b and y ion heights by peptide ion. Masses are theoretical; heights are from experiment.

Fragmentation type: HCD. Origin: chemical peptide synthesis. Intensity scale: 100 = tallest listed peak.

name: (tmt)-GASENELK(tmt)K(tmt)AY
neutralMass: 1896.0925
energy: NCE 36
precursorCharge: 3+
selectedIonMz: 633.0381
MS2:
287.192;44 b1
358.229;43 b2
445.261;38 b3
484.321;20 y4++
540.863;68 y5++
574.303;75 b4
605.384;24 y6++
610.376;93 y3
644.369;68 b8++
662.405;41 y7++
688.346;62 b5
726.927;14 y8++
770.443;27 y9++
805.961;17 y10++
817.389;100 b6
930.473;41 b7
967.634;27 y4
1080.718;8 y5

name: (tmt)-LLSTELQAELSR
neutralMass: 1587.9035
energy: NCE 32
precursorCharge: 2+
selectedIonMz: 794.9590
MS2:
175.119;35 y1
262.151;7 y2
343.254;100 b1
375.235;38 y3
456.338;58 b2
504.278;4 y4
543.370;15 b3
575.315;11 y5
644.418;12 b4
703.373;10 y6
773.461;76 b5
816.457;33 y7
886.545;28 b6
945.500;12 y8
1014.603;25 b7
1046.548;20 y9
1085.640;14 b8
1133.580;58 y10
1214.683;31 b9
1246.664;72 y11
1327.767;8 b10
1414.799;12 b11

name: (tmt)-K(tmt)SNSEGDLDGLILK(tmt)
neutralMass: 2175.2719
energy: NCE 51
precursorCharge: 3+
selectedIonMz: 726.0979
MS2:
294.218;7 b1++
337.734;8 b2++
358.268;2 y4++
376.276;90 y1
394.755;19 b3++
438.271;13 b4++
489.360;75 y2
502.792;20 b5++
531.303;12 b6++
587.428;21 b1
588.817;100 b7++
602.444;21 y3
645.359;4 b8++
674.460;5 b2
702.872;20 b9++
715.528;2 y4
731.383;5 b10++
772.549;6 y5
788.503;10 b3
1176.626;13 b7
1289.710;1 b8
1404.737;3 b9
1461.759;2 b10

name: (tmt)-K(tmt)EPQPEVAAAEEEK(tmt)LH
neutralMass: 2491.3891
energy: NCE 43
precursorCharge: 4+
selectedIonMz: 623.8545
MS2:
156.077;98 y1
269.161;11 y2
294.218;7 b1++
313.713;2 y3++
358.739;36 b2++
378.234;1 y4++
407.265;14 b3++
442.756;1 y5++
471.295;93 b4++
519.821;5 b5++
584.342;100 b6++
587.428;9 b1
626.419;6 y3
633.877;37 b7++
669.395;30 b8++
704.914;11 b9++
716.471;11 b2
740.432;3 b10++
742.086;1 b14+++
755.461;5 y4
804.953;1 b11++
884.504;3 y5
941.582;8 b4
1013.547;4 y6
1084.584;2 y7
1155.621;1 y8
1167.677;2 b6
1226.658;1 y9

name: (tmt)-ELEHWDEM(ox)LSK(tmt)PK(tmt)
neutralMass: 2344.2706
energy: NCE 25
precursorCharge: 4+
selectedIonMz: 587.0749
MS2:
237.168;3 y2++
359.213;3 b1
369.703;75 b4++
376.276;4 y1
415.797;12 y3++
436.265;1 y7+++
459.313;49 y4++
462.742;43 b5++
472.297;4 b2
473.328;58 y2
515.855;38 y5++
520.256;86 b6++
536.634;20 y9+++
582.320;25 y10+++
584.777;41 b7++
589.373;34 y6++
601.339;47 b3
624.990;32 b11+++
625.334;29 y11+++
653.894;54 y7++
658.295;25 b8++
663.029;2 y12+++
711.407;100 y8++
714.837;9 b9++
738.398;66 b4
804.447;36 y9++
924.478;2 b5

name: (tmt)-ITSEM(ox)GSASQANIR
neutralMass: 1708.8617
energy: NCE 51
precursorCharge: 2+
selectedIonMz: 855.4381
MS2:
175.119;100 y1
288.203;15 y2
343.254;75 b1
402.246;7 y3
444.302;39 b2
473.283;9 y4
531.334;30 b3
601.342;15 y5
660.377;36 b4
688.374;3 y6
759.411;12 y7
903.464;9 y9